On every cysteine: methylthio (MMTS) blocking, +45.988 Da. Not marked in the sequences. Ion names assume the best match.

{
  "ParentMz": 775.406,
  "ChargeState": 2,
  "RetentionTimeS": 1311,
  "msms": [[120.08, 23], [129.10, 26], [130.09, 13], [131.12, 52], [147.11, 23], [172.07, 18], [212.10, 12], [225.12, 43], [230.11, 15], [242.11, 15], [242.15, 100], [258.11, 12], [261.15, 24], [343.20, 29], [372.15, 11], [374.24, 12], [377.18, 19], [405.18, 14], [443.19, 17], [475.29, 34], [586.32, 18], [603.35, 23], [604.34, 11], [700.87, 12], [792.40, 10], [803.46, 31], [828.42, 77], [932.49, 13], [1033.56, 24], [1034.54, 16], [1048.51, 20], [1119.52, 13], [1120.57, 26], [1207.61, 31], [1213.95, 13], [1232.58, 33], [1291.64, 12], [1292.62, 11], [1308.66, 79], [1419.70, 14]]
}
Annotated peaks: 147.11 is y1 +K | 261.15 is y2 +N | 374.24 is y3 +L | 475.29 is y4 +T | 603.35 is y5 +Q | 803.46 is y7 +TV | 932.49 is y8 +E | 1033.56 is y9 +T | 1207.61 is y11 +SS | 1308.66 is y12 +T | 242.15 is b2 +IQ | 343.20 is b3 +T | 129.10 is y1-H2O | 130.09 is y1-NH3 | 586.32 is y5-NH3 | 1291.64 is y12-NH3 | 1419.70 is y13-NH3 | 225.12 is b2-NH3 | 212.10 is internal QT-H2O | 230.11 is internal QT
Sequence: IQTSSTETVQTLNK
Match confidence: high
PTMs: none
Formula: C64H112N18O26
Monoisotopic mass: 1548.7995 Da
Matched intensity: 58%
Cleavages seen: 10 of 13
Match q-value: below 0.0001
Protein's organism: Diaphorina citri
Observed mass: 1548.797 Da
Residues whose order the peaks leave open: I1-Q2, T8-V9

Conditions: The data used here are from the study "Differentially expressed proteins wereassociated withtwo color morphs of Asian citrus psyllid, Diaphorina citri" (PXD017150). Species sampled: Diaphorina citri. Digestion was done with trypsin. Instrument = Q Exactive.